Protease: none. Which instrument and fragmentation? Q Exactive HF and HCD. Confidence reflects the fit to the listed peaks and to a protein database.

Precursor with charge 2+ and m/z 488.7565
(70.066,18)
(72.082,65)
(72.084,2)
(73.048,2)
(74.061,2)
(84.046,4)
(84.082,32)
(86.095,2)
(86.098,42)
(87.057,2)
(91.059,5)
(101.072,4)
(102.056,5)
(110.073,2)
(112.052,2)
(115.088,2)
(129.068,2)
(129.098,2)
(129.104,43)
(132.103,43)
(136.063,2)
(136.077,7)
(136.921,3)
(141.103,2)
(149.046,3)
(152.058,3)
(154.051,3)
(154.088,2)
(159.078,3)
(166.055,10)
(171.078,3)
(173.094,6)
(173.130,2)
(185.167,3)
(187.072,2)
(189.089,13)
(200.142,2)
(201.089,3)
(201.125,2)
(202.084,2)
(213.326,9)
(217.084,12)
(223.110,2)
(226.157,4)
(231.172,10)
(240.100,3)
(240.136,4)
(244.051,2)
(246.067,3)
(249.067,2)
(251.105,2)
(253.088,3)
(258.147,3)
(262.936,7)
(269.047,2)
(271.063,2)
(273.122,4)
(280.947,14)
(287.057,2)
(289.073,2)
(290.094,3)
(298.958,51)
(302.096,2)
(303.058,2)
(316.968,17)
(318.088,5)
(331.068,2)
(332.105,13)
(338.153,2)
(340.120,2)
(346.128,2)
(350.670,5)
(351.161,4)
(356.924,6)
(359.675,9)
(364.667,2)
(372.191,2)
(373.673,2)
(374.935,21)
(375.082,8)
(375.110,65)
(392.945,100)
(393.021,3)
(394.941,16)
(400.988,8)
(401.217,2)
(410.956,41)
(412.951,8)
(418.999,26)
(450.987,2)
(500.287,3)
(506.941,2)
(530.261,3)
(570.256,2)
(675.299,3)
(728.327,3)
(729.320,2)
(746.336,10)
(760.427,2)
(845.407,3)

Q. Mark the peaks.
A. y1+ +L 132.103, y2+ +V 231.172, y7+ 760.427, b2+ +SE 217.084, b3+ +E 346.128, b6+ +KNS 675.299, b6++ 338.153, b7+ +A 746.336, b7++ 373.673, b8+ +V 845.407, b5-H2O+ 570.256, b7-H2O+ 728.327, b7-H2O++ 364.667, a2+ 189.089, int SAV-H2O 240.136, int SAV 258.147, int NSA 273.122, int EKN 372.191, int KNSA 401.217, imm(V) 72.082, imm(E-H2O) 84.046, imm(K-NH3) 84.082, imm(L/I) 86.098, imm(N) 87.057, imm(E) 102.056, b7-H2O+ M+1 729.320

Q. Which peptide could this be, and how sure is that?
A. SEEKNSAVL - 0.99

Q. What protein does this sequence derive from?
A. Caspase recruitment domain-containing protein 10 (CARD10, Q9BWT7), residues 217 to 225.

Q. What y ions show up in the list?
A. y1, y2 and y7.